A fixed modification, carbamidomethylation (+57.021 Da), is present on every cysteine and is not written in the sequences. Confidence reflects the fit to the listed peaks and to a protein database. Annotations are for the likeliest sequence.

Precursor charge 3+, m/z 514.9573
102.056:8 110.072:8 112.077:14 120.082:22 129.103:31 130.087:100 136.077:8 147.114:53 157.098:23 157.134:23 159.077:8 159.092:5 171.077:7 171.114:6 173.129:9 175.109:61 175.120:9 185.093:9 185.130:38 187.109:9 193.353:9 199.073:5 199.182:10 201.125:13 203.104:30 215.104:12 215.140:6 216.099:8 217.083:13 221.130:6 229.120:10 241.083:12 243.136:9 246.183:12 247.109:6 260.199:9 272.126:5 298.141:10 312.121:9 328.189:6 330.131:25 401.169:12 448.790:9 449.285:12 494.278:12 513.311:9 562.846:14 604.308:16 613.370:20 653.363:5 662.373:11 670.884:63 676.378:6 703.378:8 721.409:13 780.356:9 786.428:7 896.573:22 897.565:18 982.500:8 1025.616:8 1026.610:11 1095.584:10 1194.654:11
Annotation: 130.087 y1-NH3, 670.884 y12++, 175.109 a2, 147.114 y1, 129.103 y1-H2O, 203.104 b2, 896.573 y8, 613.370 y11++, 562.846 y10++, 721.409 y13++, 201.125 TV internal, 217.083 TN[Deamidated] internal, 401.169 b4-H2O, 246.183 y2, 662.373 y12-NH3++, 229.120 VE internal, 513.311 y9++, 448.790 y8++, 185.093 b2-H2O, 173.129 TV-CO internal, 1025.616 y9, 102.056 imm. E, 199.073 TN[Deamidated]-H2O internal
First choice: TTN[Deamidated]TVEPLRGNLVK (confidence 0.99)
PTMs: deamidation on N3
Molecular formula: C66H115N19O23
Matched intensity: 54%
Bonds covered: 8 of 13
Protein's organism: Homo sapiens
Neutral mass: 1541.850 Da
Residues the ladder does not order: P7-L12

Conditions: Sample organism: Homo sapiens. Protease for the digest: trypsin. Peptides were fragmented with HCD.